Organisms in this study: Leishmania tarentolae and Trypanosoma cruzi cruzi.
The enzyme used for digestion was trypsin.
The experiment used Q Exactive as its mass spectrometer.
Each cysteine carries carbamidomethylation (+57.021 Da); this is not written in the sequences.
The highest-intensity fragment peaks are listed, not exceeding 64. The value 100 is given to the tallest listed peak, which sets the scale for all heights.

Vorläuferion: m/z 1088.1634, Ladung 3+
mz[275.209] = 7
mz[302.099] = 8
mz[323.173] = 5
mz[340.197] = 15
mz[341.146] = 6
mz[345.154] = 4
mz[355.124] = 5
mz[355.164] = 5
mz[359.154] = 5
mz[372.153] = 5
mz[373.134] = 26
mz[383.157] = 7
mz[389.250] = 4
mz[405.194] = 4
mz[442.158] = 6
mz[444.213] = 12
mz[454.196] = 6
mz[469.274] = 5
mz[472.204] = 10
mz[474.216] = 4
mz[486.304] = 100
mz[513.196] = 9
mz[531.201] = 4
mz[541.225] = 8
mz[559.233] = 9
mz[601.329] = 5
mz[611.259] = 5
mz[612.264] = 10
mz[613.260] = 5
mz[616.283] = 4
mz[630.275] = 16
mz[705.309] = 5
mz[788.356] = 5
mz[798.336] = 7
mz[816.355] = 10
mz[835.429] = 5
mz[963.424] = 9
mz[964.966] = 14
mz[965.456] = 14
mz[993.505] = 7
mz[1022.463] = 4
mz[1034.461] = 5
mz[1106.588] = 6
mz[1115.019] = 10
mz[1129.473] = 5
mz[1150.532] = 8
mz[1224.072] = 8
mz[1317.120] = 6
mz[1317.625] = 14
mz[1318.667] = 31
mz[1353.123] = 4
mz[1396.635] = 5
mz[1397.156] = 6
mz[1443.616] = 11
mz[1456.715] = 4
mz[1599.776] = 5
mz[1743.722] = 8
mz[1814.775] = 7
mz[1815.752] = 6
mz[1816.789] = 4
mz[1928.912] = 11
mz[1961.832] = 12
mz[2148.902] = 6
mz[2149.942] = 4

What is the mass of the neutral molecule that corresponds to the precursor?
The calculation (m/z − 1.00728) × 3 returns 3261.468 Da.

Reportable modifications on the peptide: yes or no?
No, there is none to report.

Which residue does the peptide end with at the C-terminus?
Lysine, symbol K.

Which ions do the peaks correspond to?
y2 +KK at 275.209 | y3 +N at 389.250 | y4 +P at 486.304 | y5 +D at 601.329 | y7 +SF at 835.429 | y9 +SA at 993.505 | y10 +I at 1106.588 | y12 +PD at 1318.667 | y15 +GSH at 1599.776 | y18 +PTM at 1928.912 | y18++ at 964.966 | y21++ +GQD at 1115.019 | y22++ +A at 1150.532 | y23++ +F at 1224.072 | y24++ +W at 1317.120 | b4 at 373.134 | b5 +V at 472.204 | b6 +S at 559.233 | b7 +A at 630.275 | b8 +W at 816.355 | b9 +F at 963.424 | b10 +A at 1034.461 | y4-NH3 at 469.274 | b4-H2O at 355.124 | b5-H2O at 454.196 | b6-H2O at 541.225 | b7-H2O at 612.264 | b8-H2O at 798.336 | a5 at 444.213 | a8 at 788.356 | int(EGD) at 302.099 | int(PNK) at 340.197 | int(QDP) at 341.146 | int(SAW) at 345.154 | int(GDVS) at 359.154 | int(AGQD) at 372.153 | int(AWF) at 405.194 | int(PTMGSH) at 611.259 | y24++ 13C at 1317.625

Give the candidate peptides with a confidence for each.
AEGDVSAWFAGQDPTMGSHPDISASFDPNKK (confidence 0.99)

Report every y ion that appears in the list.
y2, y3, y4, y5, y7, y9, y10, y12, y15, y18, y21, y22, y23 and y24.

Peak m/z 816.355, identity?
Ion b8 is the peak at m/z 816.355: the first 8 residues (AEGDVSAW), charge 1+.

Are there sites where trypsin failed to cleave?
1 missed: after K30.